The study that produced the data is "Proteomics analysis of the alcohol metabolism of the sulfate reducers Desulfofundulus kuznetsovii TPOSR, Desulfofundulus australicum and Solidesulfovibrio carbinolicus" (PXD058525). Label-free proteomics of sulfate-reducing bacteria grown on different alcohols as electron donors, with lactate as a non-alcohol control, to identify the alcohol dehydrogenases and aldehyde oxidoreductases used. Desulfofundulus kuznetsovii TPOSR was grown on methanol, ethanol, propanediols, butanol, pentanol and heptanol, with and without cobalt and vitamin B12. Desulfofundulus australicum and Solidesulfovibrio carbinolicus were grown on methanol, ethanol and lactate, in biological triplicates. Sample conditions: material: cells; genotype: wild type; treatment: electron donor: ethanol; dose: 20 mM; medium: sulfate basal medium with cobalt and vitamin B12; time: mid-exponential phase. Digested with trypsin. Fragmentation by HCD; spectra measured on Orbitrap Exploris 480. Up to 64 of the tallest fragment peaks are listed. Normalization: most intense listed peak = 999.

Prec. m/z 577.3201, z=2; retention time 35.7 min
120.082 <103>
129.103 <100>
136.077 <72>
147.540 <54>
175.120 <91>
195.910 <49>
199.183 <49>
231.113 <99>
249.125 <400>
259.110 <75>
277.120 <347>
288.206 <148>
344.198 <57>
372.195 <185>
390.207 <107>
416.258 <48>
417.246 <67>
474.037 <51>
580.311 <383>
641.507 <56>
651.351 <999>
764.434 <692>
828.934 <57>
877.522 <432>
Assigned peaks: 175.120 [y1 +R], 288.206 [y2 +L], 417.246 [y3 +E], 580.311 [y4 +Y], 651.351 [y5 +A], 764.434 [y6 +L], 877.522 [y7 +L], 277.120 [b2 +EF], 390.207 [b3 +L], 259.110 [b2-H2O], 372.195 [b3-H2O], 249.125 [a2], 120.082 [imm F], 136.077 [imm Y]
Proposed sequence: EFLLAYELR
Chance of being right: 99%
Modified residues: none
Chemical formula: C55H84N12O15
Calculated monoisotopic mass: 1152.6179 Da
Precursor error: +6.7 ppm
Bonds covered: 7 of 8
Measured neutral mass: 1152.626 Da